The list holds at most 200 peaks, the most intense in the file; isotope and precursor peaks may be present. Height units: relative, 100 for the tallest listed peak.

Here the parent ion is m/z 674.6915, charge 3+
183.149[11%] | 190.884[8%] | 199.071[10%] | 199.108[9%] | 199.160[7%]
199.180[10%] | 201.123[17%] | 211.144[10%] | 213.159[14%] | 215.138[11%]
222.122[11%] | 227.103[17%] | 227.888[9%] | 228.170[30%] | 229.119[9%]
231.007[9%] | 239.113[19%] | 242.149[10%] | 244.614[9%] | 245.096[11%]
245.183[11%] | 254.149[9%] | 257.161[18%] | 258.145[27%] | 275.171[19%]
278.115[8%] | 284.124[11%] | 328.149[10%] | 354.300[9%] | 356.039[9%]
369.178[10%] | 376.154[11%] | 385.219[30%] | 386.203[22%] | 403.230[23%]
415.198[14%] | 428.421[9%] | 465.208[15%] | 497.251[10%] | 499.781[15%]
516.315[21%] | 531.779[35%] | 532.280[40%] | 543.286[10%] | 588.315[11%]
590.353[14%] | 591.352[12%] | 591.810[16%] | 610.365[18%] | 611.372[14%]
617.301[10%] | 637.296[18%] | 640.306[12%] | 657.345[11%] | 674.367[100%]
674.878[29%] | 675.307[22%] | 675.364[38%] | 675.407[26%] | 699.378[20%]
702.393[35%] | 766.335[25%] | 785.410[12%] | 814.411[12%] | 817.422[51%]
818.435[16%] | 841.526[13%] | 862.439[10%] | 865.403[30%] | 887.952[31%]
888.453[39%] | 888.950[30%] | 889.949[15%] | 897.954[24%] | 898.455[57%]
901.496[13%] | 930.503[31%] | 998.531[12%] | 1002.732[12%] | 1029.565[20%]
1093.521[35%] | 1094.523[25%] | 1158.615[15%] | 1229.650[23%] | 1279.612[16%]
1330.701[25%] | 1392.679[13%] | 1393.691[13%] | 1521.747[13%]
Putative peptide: VKPETHTAEVLDWLQQK
How sure: almost certain, 99%
Molecular formula: C91H144N24O28; Mass error: -2.7 ppm; Bonds covered: 11 of 16; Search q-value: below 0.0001
Labelled peaks:
| m/z | ion |
|---|---|
| 275.17 | y2 +QK |
| 403.23 | y3 +Q |
| 516.32 | y4 +L |
| 702.39 | y5 +W |
| 817.42 | y6 +D |
| 930.50 | y7 +L |
| 1029.57 | y8 +V |
| 1158.62 | y9 +E |
| 1229.65 | y10 +A |
| 1330.70 | y11 +T |
| 897.95 | y15^2+ |
| 228.17 | b2 +VK |
| 497.25 | b9^2+ |
| 257.16 | y2-H2O |
| 258.15 | y2-NH3 |
| 385.22 | y3-H2O |
| 386.20 | y3-NH3 |
| 657.35 | y11-NH3^2+ |
| 211.14 | b2-NH3 |
| 328.15 | internal PET |
| 415.20 | internal LDW |
| 465.21 | internal PETH |
| 637.30 | internal PETHTA |

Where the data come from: Taxon: Chlorobaculum tepidum TLS. Sample conditions: material: whole cell lysate; time: 40 hours post incubation. The digesting enzyme was trypsin. Frag. method: HCD.